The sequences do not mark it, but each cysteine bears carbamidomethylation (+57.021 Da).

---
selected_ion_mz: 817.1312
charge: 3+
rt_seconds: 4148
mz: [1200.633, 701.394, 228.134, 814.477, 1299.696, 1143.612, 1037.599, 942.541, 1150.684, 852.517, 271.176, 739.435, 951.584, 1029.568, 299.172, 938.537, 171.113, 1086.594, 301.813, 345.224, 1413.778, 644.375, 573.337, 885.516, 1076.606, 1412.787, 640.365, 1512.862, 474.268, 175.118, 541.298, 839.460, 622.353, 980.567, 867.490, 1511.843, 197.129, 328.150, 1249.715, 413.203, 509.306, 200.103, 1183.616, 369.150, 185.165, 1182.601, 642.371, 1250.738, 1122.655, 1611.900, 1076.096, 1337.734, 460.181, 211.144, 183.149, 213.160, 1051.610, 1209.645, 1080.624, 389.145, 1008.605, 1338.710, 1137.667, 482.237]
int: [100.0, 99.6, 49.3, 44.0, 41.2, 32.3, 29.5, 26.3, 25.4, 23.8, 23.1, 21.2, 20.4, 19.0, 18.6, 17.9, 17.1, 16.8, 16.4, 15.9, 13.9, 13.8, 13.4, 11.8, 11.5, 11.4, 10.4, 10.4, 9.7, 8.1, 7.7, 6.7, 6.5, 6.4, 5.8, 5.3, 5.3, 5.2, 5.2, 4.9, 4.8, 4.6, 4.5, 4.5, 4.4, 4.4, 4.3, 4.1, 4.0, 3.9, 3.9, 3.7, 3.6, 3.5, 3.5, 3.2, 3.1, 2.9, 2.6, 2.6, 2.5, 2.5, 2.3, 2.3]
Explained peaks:
175.12  y1+ +R
345.22  y3+ +GL
474.27  y4+ +E
573.34  y5+ +V
644.38  y6+ +A
701.39  y7+ +G
814.48  y8+ +L
885.52  y9+ +A
942.54  y10+ +G
1029.57  y11+ +S
1086.59  y12+ +G
1143.61  y13+ +G
1200.63  y14+ +G
1299.70  y15+ +V
1412.79  y16+ +I
1511.84  y17+ +V
171.11  b2+ +VA
228.13  b3+ +G
299.17  b4+ +A
509.31  b6+ +PL
839.46  b9+ +SDK
938.54  b10+ +V
1037.60  b11+ +V
1150.68  b12+ +I
271.18  y2-NH3+
1183.62  y14-NH3+
183.15  int. PL-CO
185.17  int. VI-CO
200.10  int. AGA
211.14  int. PL
213.16  int. VI
413.20  int. PLSD
541.30  int. PLSDK
640.37  int. PLSDKV
1413.78  y16+ 13C
Likeliest peptide: VAGAPLSDKVVIVGGGSGALGAVEGLR (confidence 99%)
Modified residues: none | Formula: C107H185N31O34 | Precursor mass error: +0.7 ppm | Matched intensity: 79% | Cleavages seen: 21 of 26 | Protein match: Rieske domain-containing protein (SMACR_09295, A0A8S9A1D5) | Organism: Sordaria macrospora | Measured neutral mass: 2448.372 Da | Residues whose order the peaks leave open: V1-A2, P5-L6, S7-K9, G25-L26

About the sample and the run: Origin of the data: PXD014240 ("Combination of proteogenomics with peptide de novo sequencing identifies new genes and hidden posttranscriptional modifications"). The specimen is from Sordaria macrospora. Sample details: strain: R19027 (wild type); genotype: wild type; genome: PRJNA391581; material: mycelium; time: 7 days; medium: BMM liquid medium; method: trypsin digestion, pH 8. The peptides come from proteins digested with trypsin.